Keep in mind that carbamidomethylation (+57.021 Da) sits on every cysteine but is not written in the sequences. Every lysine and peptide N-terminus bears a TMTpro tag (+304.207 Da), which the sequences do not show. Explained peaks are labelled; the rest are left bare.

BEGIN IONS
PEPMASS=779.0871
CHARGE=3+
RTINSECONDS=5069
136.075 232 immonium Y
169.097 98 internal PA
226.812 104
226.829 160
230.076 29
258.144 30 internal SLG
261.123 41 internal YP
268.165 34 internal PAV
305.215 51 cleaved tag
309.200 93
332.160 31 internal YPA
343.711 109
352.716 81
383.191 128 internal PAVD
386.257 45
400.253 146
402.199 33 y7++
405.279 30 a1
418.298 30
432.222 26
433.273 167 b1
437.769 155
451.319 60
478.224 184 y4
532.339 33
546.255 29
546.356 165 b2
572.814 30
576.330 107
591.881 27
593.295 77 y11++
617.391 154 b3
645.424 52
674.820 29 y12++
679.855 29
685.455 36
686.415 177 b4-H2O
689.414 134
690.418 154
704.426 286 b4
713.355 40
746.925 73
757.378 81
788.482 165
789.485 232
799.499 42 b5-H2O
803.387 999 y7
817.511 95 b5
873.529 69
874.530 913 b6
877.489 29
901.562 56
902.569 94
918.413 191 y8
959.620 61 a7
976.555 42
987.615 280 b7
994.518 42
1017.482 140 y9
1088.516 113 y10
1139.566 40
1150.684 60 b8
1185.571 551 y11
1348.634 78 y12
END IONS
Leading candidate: QIASLGIYPAVDPLDS(fo)TSR - very low / QIASLGIYPAVDPLDSTS(fo)R - very low / QIASLGIYPAVDPLDST(fo)SR - very low
The fragments leave the site open.

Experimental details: Protease used: trypsin. The instrument in this experiment was Orbitrap Fusion Lumos.